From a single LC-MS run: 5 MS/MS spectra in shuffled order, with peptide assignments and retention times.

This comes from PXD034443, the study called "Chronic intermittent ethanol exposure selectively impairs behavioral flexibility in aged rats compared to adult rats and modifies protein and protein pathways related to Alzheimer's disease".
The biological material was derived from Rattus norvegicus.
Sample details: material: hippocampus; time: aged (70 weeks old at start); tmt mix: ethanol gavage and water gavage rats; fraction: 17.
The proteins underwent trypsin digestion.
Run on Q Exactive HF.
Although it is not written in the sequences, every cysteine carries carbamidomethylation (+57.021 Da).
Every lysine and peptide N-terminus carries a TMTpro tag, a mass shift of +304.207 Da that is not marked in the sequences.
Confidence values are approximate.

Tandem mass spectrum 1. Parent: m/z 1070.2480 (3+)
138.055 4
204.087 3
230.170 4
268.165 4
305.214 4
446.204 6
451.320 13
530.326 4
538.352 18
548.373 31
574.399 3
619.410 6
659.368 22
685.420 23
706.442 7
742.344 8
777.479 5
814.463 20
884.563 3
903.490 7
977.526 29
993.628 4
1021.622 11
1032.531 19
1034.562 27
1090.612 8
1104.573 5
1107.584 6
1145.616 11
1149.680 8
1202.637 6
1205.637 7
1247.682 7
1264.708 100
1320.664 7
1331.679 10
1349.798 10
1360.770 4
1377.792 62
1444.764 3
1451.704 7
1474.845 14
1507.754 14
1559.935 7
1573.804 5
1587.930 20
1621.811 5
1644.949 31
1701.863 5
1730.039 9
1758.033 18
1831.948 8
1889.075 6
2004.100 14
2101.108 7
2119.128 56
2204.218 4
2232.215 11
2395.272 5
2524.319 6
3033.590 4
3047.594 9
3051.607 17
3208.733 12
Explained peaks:
mz,ion
451.32,y1+
538.35,y2+
685.42,y3+
814.46,y4+
977.53,y5+
1090.61,y6+
1205.64,y7+
1320.66,y8+
1451.70,y9+
1621.81,y11+
1831.95,y13+
574.40,b2+
884.56,b6+
1021.62,b7+
1149.68,b8+
1264.71,b9+
1377.79,b10+
1474.85,b11+
1587.93,b12+
1644.95,b13+
1758.03,b14+
1889.08,b15+
2004.10,b16+
2119.13,b17+
2232.22,b18+
2395.27,b19+
2524.32,b20+
1247.68,b9-NH3+
1360.77,b10-NH3+
2101.11,b17-H2O+
993.63,a7+
1349.80,a10+
1559.94,a12+
1730.04,a14+
2204.22,a18+
3208.73,precursor+
268.17,internal PLG
305.21,intact tag
Proposed sequence: IRPGGVHQDLPLGLMDDIYEFSK [99%]
Eluted at 88.4 min

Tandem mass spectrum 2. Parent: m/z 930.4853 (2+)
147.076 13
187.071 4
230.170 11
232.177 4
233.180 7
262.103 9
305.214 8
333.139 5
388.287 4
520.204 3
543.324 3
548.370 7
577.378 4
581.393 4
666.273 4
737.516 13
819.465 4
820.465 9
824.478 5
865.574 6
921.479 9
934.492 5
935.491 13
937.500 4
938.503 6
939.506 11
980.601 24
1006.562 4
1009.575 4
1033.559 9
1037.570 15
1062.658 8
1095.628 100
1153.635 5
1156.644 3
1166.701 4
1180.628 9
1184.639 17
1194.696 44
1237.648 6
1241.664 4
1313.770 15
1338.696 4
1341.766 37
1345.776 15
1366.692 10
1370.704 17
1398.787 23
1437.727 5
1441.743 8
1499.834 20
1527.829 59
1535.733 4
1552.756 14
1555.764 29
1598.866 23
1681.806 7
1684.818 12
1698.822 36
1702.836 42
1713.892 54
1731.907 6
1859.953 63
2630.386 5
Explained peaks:
mz,ion
147.08,y1+
262.10,y2+
333.14,y3+
666.27,y6+
737.52,b1+
865.57,b2+
980.60,b3+
1095.63,b4+
1194.70,b5+
1341.77,b6+
1398.79,b7+
1527.83,b8+
1598.87,b9+
1713.89,b10+
1166.70,a5+
1313.77,a6+
1499.83,a8+
921.48,precursor-H2O++
1859.95,precursor+
187.07,internal GE
305.21,intact tag
Proposed sequence: KQN(deam)DVFGEADQ [99%]
Eluted at 50.6 min

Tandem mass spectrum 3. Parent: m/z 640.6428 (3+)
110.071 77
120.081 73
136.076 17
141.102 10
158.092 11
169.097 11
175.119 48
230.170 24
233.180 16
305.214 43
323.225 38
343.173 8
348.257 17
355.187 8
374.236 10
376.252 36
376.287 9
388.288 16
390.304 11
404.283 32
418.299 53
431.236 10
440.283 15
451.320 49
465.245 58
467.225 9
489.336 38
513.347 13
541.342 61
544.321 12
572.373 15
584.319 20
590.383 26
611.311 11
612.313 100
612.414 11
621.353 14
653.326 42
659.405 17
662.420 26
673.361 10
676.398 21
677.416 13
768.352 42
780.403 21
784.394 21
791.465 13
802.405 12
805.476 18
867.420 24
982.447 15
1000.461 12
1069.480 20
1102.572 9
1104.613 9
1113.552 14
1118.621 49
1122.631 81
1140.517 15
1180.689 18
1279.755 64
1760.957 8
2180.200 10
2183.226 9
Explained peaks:
mz,ion
175.12,y1+
467.23,y3+
653.33,y5+
768.35,y6+
867.42,y7+
982.45,y8+
1069.48,y9+
1140.52,y10+
465.25,b1+
612.31,b2+
780.40,b4+
158.09,y1-NH3+
584.32,a2+
120.08,imm. F
136.08,imm. Y
305.21,intact tag
Proposed sequence: CFPAASDVN(deam)SVYER [99%]
Eluted at 62.4 min

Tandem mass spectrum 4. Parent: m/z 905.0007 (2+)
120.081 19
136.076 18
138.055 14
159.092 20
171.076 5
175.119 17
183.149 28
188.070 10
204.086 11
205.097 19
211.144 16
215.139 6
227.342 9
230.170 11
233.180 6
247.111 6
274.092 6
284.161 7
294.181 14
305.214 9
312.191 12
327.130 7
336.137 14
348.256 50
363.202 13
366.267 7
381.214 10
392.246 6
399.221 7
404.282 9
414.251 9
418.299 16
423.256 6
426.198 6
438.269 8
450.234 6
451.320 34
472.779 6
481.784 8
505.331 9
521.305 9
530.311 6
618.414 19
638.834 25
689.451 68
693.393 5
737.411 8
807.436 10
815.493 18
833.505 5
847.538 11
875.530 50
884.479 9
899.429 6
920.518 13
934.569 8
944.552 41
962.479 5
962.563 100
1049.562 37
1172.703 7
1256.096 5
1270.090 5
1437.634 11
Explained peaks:
mz,ion
205.10,y1+
336.14,y2+
418.30,b1+
505.33,b2+
618.41,b3+
689.45,b4+
875.53,b5+
962.56,b6+
1172.70,b8+
944.55,b6-H2O+
847.54,a5+
934.57,a6+
294.18,internal PIT-H2O
312.19,internal PIT
399.22,internal SPIT
159.09,imm. W
305.21,intact tag
Proposed sequence: ISLAWSPITSLMW [99%]
Eluted at 108.2 min

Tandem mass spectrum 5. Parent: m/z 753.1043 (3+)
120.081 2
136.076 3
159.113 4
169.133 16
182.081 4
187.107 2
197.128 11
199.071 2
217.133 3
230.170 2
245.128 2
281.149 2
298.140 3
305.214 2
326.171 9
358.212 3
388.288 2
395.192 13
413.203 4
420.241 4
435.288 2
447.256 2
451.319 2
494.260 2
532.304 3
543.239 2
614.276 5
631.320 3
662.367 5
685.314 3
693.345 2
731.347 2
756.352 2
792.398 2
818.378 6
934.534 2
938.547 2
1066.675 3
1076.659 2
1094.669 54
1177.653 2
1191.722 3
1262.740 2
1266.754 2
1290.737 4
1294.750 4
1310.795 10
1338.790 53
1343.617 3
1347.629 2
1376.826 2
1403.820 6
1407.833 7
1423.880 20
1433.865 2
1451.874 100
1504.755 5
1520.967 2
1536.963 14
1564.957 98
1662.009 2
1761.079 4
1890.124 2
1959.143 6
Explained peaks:
mz,ion
182.08,y1+
281.15,y2+
693.35,y6+
420.24,b1+
662.37,b3+
1094.67,b4+
1191.72,b5+
1338.79,b6+
1451.87,b7+
1564.96,b8+
1662.01,b9+
1761.08,b10+
1890.12,b11+
1076.66,b4-H2O+
1433.87,b7-H2O+
1959.14,b12-H2O+
1066.68,a4+
1310.80,a6+
1423.88,a7+
1536.96,a8+
159.11,internal SV-CO
169.13,internal PV-CO
187.11,internal SV
197.13,internal PV
217.13,internal PF-CO
245.13,internal PF
326.17,internal PVE
358.21,internal PFL
413.20,internal PVES
120.08,imm. F
136.08,imm. Y
305.21,intact tag
Proposed sequence: DLEKPFLLPVESVY [99%]
Eluted at 97.6 min